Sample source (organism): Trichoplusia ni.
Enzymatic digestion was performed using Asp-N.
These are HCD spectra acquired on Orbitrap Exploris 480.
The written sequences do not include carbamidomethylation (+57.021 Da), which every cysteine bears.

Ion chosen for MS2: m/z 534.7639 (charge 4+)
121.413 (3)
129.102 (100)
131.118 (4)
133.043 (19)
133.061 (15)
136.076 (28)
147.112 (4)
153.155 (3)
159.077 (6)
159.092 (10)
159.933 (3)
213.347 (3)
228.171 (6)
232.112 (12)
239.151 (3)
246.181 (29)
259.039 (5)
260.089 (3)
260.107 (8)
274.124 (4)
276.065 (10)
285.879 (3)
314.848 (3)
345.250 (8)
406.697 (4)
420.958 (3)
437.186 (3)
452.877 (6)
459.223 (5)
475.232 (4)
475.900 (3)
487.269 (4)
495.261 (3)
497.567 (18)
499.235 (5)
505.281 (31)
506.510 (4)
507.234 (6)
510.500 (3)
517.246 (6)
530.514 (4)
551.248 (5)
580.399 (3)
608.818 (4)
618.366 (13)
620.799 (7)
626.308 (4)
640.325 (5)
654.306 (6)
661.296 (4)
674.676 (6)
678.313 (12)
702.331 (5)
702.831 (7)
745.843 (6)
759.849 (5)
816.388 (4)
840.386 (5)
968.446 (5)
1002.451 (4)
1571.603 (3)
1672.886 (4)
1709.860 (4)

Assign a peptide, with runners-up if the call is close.
DCKIHWQKSGDYLCVKV, 99%

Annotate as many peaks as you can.
m/z 133.04: immonium C(cam)
m/z 136.08: immonium Y
m/z 159.09: immonium W
m/z 228.17: y2-H2O
m/z 246.18: y2
m/z 260.09: internal SGD
m/z 276.07: b2
m/z 345.25: y3
m/z 437.19: internal YLC
m/z 487.27: y4-H2O
m/z 499.24: b4-H2O
m/z 505.28: y4
m/z 517.25: b4
m/z 530.51: parent-NH3(4+)
m/z 618.37: y5
m/z 620.80: b10(2+)
m/z 626.31: a5
m/z 640.33: y11-NH3(2+)
m/z 654.31: b5
m/z 678.31: b11(2+)
m/z 759.85: b12(2+)
m/z 816.39: b13(2+)
m/z 840.39: b6
m/z 968.45: b7